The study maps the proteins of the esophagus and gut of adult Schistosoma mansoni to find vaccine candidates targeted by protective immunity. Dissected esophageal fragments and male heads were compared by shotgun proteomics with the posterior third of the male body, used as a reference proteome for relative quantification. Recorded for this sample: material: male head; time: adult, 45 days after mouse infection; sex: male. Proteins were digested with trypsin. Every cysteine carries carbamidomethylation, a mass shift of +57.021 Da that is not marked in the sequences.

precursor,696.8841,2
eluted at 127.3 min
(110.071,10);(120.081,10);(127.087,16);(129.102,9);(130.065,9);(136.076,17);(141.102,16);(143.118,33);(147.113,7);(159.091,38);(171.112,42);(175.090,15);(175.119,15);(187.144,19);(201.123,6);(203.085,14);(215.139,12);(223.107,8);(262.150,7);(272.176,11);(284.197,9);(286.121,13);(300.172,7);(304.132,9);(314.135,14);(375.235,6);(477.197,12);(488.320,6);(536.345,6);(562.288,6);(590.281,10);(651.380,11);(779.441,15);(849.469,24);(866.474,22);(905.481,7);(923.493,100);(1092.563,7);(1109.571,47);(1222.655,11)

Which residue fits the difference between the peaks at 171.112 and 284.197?
The gap is 113.085, which matches leucine or isoleucine (L/I), residue mass 113.084.

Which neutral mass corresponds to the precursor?
1391.754 Da, which is the difference m/z − 1.00728 multiplied by 2.

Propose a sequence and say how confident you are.
AVLWGSGAYIISR
Conf.: 0.99
Competing matches: none found

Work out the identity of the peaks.
- 136.076: Y immonium
- 143.118: a(2)
- 159.091: W immonium
- 171.112: b(2)
- 175.119: y(1)
- 201.123: int IS
- 262.150: y(2)
- 272.176: int LW-CO
- 284.197: b(3)
- 300.172: int LW
- 375.235: y(3)
- 488.320: y(4)
- 651.380: y(5)
- 779.441: y(7)
- 866.474: y(8)
- 905.481: y(9)-H2O
- 923.493: y(9)
- 1109.571: y(10)
- 1222.655: y(11)

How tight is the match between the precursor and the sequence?
Calc. m/z 696.8853, error -1.8 ppm.

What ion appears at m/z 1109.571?
m/z 1109.571 is labelled y(10), which refers to the last 10 residues (WGSGAYIISR), charge 1+.

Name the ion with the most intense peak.
Ion y(9) is the peak at m/z 923.493: the last 9 residues (GSGAYIISR), charge 1+.